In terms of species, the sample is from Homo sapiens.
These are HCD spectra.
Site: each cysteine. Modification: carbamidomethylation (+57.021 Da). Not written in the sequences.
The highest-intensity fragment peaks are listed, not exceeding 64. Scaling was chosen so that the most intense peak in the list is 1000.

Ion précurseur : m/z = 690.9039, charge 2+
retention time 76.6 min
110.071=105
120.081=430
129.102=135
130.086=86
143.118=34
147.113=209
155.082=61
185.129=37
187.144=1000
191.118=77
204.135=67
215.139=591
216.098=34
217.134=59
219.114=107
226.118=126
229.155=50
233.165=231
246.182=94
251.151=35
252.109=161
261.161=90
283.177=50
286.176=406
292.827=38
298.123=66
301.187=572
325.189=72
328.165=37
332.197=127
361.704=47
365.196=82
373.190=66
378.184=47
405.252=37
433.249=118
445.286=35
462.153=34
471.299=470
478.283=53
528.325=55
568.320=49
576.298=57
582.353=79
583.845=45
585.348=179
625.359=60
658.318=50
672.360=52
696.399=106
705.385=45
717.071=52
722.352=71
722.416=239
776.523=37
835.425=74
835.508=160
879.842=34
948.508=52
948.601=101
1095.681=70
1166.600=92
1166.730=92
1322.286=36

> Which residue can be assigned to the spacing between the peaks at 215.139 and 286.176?
It works out to 71.037, which fits alanine (A) (residue mass 71.037).

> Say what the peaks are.
y1 +K (147.113) | y2 +V (246.182) | y4 +PQ (471.299) | y5 +N (585.348) | y6²⁺ +H (361.704) | y10²⁺ (583.845) | b2 +TL (215.139) | b3 +A (286.176) | b4 +F (433.249) | b10²⁺ (568.320) | y1-H2O (129.102) | y1-NH3 (130.086) | y2-NH3 (229.155) | y6-NH3 (705.385) | b5-H2O (528.325) | a2 (187.144) | a4 (405.252) | internal LA (185.129) | internal AF-CO (191.118) | internal AF (219.114) | internal PQ (226.118) | internal FL-CO (233.165) | internal LH (251.151) | internal HN (252.109) | internal FL (261.161) | internal PQV (325.189) | internal LAF (332.197) | internal LHN (365.196) | internal LAFL (445.286) | internal LLHN (478.283) | imm. H (110.071) | imm. F (120.081)

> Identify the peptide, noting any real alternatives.
TLAFLLHNPQVK
Confidence in the match: 0.99